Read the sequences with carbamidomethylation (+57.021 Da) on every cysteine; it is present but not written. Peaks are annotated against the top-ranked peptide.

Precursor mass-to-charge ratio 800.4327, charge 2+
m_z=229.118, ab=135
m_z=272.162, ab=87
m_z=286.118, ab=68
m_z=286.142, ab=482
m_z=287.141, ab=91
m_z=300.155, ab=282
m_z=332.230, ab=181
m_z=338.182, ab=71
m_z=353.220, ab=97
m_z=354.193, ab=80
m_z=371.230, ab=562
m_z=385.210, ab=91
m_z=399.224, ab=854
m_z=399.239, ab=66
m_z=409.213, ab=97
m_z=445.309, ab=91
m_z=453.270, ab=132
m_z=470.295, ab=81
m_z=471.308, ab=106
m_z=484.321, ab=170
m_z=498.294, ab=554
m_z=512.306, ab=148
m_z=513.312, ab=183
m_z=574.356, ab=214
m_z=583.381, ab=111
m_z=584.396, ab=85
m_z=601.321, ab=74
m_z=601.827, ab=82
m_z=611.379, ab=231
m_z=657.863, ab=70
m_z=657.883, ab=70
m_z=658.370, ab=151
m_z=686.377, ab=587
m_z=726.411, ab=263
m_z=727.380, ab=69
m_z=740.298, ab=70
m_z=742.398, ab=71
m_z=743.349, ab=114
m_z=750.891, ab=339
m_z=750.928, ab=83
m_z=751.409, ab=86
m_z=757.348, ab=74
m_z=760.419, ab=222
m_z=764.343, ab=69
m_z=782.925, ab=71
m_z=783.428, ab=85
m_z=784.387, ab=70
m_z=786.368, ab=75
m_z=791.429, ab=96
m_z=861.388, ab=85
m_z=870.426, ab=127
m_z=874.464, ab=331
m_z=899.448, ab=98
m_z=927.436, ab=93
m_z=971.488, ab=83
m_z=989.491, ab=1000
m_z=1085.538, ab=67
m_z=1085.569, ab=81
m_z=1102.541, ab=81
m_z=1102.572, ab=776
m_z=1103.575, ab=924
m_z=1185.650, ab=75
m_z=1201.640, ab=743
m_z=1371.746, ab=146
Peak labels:
* 332.230 = y3
* 445.309 = y4
* 574.356 = y5
* 760.419 = y7
* 874.464 = y8
* 1102.572 = y10
* 657.863 = y12++
* 1371.746 = y13
* 686.377 = y13++
* 750.891 = y14++
* 229.118 = b2
* 286.142 = b3
* 385.210 = b4
* 498.294 = b5
* 726.411 = b7
* 727.380 = b14++
* 742.398 = y7-H2O
* 1085.538 = y10-NH3
* 470.295 = a5
* 791.429 = prec-H2O++
* 353.220 = EIK-H2O internal
* 371.230 = EIK internal
* 399.224 = EGVL internal
* 1103.575 = y10 iso1
Shortlist: {"VEGVLVENGEEIKGK": "toss-up", "VEGVVLENGEEIKGK": "long shot"}
Measured neutral mass: 1598.851 Da

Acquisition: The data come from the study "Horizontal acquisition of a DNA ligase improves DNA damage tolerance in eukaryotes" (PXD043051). The origin of the sample is Adineta vaga. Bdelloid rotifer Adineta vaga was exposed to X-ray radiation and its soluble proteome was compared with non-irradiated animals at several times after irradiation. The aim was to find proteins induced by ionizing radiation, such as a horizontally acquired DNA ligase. Recorded for this sample: material: whole animal soluble protein extract. Protease: trypsin. The mass spectrometer was timsTOF Pro.